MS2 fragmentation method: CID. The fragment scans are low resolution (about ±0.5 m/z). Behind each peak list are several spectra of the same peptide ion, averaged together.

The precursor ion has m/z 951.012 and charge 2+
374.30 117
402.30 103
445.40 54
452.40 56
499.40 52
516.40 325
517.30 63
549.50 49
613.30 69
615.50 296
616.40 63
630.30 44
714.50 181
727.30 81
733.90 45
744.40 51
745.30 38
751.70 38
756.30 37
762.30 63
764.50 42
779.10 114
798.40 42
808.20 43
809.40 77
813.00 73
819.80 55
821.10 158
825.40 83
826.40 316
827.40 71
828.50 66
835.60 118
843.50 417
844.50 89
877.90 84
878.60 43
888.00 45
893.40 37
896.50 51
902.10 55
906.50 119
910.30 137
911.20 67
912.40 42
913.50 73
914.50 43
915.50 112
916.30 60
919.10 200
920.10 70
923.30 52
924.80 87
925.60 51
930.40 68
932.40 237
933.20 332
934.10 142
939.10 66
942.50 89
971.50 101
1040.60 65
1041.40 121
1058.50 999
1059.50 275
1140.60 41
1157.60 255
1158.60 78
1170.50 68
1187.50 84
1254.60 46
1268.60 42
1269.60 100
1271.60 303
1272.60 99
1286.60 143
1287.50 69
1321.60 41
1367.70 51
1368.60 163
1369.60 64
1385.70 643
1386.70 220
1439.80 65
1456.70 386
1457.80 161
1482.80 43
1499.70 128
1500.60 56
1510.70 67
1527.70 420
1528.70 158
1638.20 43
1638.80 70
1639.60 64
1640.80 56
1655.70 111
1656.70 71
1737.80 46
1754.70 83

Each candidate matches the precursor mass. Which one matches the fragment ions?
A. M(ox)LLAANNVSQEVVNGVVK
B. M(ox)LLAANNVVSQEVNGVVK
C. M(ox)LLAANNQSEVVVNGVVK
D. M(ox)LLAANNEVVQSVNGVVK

A. Match counts for b and y ions: 26 for A, 23 for B, 23 for C and 20 for D.

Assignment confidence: 0.99
Peak labels:
402.30	y4
615.50	y6
714.50	y7
843.50	y8
971.50	y9
1157.60	y11
1271.60	y12
1385.70	y13
1456.70	y14
1527.70	y15
764.50	y15^2+
821.10	y16^2+
374.30	b3
630.30	b6
744.40	b7
930.40	b9
1187.50	b11
1286.60	b12
1499.70	b14
1655.70	b16
1140.60	y11-NH3
1254.60	y12-NH3
1439.80	y14-NH3
1510.70	y15-NH3
613.30	b6-NH3
727.30	b7-NH3
825.40	b8-H2O
826.40	b8-NH3
913.50	b9-NH3
1041.40	b10-NH3
1170.50	b11-NH3
1268.60	b12-H2O
1269.60	b12-NH3
1638.80	b16-NH3
1737.80	b17-NH3
516.40	y5 or b5
1058.50	y10 or b10
1368.60	b13-NH3 or y13-NH3
616.40	y6 isotope
827.40	b8-NH3 isotope
844.50	y8 isotope
914.50	b9-NH3 isotope
1158.60	y11 isotope
1272.60	y12 isotope
1287.50	b12 isotope
1386.70	y13 isotope
1457.80	y14 isotope
1500.60	b14 isotope
1528.70	y15 isotope
1656.70	b16 isotope